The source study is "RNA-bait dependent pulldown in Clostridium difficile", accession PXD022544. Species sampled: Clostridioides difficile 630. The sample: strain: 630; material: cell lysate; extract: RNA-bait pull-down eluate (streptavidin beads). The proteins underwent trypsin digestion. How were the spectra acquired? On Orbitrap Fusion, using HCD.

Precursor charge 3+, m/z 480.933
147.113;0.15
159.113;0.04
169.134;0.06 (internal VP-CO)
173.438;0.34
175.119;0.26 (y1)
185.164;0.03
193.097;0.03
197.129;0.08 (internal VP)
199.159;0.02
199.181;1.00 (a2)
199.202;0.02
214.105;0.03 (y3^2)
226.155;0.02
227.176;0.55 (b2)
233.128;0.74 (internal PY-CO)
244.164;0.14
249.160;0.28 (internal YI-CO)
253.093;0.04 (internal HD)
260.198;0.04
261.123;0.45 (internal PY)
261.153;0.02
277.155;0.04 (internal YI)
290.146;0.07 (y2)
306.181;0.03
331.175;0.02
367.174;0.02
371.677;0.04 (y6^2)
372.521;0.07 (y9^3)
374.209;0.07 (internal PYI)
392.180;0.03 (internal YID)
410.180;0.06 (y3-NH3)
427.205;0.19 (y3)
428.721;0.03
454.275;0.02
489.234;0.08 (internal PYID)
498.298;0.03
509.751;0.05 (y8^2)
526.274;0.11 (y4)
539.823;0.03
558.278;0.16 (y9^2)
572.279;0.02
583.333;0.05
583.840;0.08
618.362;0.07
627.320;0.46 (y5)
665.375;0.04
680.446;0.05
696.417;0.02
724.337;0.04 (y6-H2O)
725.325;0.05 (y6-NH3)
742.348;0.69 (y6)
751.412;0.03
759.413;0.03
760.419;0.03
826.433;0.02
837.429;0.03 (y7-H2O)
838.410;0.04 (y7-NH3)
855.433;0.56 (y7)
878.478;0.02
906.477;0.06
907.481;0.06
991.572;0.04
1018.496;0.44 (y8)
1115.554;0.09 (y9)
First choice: LIVPYIDTVHDR, 99%
Mods: none
Molecular formula: C66H105N17O19
Cleavages seen: 10 of 11
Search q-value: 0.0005
From protein: Radical SAM-superfamily protein (CD630_11580, Q18B18)
Residues whose order the peaks leave open: none